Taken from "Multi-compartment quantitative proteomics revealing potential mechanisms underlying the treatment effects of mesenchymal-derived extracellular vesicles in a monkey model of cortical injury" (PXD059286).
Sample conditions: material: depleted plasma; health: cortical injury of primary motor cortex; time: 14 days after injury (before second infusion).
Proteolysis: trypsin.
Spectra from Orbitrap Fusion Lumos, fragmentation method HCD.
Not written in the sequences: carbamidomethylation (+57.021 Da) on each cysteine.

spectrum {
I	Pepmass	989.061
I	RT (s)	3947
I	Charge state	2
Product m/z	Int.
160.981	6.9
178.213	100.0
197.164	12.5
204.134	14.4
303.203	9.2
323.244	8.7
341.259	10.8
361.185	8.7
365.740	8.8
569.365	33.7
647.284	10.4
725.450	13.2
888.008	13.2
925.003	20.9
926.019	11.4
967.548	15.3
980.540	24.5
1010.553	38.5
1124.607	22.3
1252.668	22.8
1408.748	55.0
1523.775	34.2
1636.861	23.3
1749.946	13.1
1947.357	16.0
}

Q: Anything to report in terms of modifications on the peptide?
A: No, none to report.

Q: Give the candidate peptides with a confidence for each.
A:
  KVLLDGVQNPRPEDLVGK 99%

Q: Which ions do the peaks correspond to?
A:
1408.748 y13
1010.553 y9
1523.775 y14
569.365 b5
980.540 precursor-NH3²⁺
1636.861 y15
1252.668 y11
1124.607 y10
925.003 y17²⁺
967.548 b9
204.134 y2
725.450 b7
1749.946 y16
341.259 b3
303.203 y3
323.244 b3-H2O